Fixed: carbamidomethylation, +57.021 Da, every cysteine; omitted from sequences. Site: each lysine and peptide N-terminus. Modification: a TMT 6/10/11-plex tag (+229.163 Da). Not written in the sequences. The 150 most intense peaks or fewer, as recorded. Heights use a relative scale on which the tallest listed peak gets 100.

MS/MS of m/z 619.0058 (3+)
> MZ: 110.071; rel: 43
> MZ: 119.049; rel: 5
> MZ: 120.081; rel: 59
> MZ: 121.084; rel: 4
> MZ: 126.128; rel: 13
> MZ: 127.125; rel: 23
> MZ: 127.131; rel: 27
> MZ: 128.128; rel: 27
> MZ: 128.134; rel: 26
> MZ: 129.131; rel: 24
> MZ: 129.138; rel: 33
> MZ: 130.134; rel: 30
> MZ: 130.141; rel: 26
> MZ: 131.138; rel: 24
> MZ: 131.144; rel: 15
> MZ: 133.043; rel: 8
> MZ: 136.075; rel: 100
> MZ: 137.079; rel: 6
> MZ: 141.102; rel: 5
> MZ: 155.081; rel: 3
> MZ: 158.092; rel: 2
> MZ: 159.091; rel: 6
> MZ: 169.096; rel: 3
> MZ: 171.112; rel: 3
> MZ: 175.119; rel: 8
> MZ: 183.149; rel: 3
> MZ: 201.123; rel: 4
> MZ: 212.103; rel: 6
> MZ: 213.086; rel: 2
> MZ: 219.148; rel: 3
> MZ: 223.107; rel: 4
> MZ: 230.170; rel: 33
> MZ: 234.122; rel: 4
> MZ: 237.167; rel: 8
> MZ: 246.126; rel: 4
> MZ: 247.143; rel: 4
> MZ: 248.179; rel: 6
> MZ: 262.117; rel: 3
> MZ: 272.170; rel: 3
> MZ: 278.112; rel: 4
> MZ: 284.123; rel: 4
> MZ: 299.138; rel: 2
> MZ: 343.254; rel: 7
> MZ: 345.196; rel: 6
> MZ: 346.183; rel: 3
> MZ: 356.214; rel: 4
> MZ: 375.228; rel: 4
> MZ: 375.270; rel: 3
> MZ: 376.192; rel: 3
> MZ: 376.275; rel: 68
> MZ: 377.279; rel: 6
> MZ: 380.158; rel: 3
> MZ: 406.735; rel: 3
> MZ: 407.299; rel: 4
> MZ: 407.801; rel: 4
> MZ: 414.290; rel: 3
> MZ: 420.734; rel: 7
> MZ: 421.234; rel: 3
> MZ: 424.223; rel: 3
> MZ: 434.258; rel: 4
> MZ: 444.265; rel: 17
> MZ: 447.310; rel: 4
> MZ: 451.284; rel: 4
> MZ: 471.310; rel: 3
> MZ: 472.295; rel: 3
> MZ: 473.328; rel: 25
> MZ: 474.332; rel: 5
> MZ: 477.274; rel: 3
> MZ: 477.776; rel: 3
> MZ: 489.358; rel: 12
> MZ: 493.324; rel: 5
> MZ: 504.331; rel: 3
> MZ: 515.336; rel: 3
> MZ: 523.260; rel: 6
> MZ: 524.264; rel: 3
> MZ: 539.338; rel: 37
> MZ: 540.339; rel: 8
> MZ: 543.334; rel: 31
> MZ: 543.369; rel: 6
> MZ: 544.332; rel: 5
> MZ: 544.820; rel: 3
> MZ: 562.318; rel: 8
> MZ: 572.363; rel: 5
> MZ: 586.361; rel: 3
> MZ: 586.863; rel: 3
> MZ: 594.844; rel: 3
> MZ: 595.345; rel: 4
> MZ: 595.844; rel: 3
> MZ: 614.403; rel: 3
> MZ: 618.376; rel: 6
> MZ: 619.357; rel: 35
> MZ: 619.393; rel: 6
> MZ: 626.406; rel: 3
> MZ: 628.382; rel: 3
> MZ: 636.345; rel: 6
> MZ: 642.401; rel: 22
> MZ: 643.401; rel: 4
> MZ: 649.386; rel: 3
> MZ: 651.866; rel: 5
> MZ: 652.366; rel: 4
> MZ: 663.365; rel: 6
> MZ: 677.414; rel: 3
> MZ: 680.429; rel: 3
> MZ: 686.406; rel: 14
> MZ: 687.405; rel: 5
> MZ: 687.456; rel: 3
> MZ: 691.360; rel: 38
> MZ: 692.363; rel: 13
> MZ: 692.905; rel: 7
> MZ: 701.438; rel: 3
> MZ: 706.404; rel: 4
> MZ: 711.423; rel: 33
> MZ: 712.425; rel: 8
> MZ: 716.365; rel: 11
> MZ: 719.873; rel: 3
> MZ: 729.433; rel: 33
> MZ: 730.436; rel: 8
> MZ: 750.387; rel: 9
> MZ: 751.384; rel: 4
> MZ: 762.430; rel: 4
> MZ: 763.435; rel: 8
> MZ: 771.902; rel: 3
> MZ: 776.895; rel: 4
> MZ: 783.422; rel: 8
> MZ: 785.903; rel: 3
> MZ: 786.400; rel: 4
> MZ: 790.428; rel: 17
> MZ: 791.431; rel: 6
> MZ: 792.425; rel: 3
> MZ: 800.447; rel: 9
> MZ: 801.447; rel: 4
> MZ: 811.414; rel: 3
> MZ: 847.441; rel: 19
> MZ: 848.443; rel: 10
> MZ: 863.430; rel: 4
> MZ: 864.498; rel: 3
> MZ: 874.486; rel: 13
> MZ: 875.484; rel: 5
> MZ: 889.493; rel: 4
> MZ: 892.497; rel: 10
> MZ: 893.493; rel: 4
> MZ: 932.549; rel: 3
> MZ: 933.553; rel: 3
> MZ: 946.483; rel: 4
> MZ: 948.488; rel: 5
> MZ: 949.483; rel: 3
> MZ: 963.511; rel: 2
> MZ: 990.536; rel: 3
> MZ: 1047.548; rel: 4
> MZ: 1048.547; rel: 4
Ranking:
1. DVVVSYYNFYK, 0.99
Modifications: only the fixed ones
Error: -0.7 ppm
Explained intensity: 59%
Cleavages seen: 10 of 10
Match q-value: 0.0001
Ion assignments: [(120.081, "F immonium"), (121.084, "F immonium iso1"), (126.128, "tag reporter"), (127.125, "tag reporter"), (127.131, "tag reporter"), (128.128, "tag reporter"), (128.134, "tag reporter"), (129.131, "tag reporter"), (129.138, "tag reporter"), (130.134, "tag reporter"), (130.141, "tag reporter"), (131.138, "tag reporter"), (131.144, "tag reporter"), (136.075, "Y immonium"), (137.079, "Y immonium iso1"), (230.170, "tag ion"), (234.122, "int. NF-CO"), (262.117, "int. NF"), (278.112, "int. YN"), (345.196, "b1"), (376.275, "y1"), (377.279, "y1 iso1"), (444.265, "b2"), (515.336, "a3"), (539.338, "y2"), (540.339, "y2 iso1"), (543.334, "b3"), (544.332, "b3 iso1"), (614.403, "a4"), (642.401, "b4"), (643.401, "b4 iso1"), (686.406, "y3"), (687.405, "y3 iso1"), (701.438, "a5"), (711.423, "b5-H2O"), (712.425, "b5-H2O iso1"), (729.433, "b5"), (730.436, "b5 iso1"), (783.422, "y4-NH3"), (800.447, "y4"), (801.447, "y4 iso1"), (864.498, "a6"), (874.486, "b6-H2O"), (875.484, "b6-H2O iso1"), (892.497, "b6"), (893.493, "b6 iso1"), (946.483, "y5-NH3"), (963.511, "y5")]

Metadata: Sample from Mus musculus. Tissue-resolved proteome and N-glycoproteome atlas of adult male and female C57BL/6N mice across many tissues. Each tissue was analysed as a TMT 11-plex set of five males and five females plus a pooled reference. The sample: strain: C57BL/6N; sex: male and female mixed in TMT set. Enzyme: trypsin. Acquisition details: instrument Orbitrap Exploris 240, fragmentation HCD.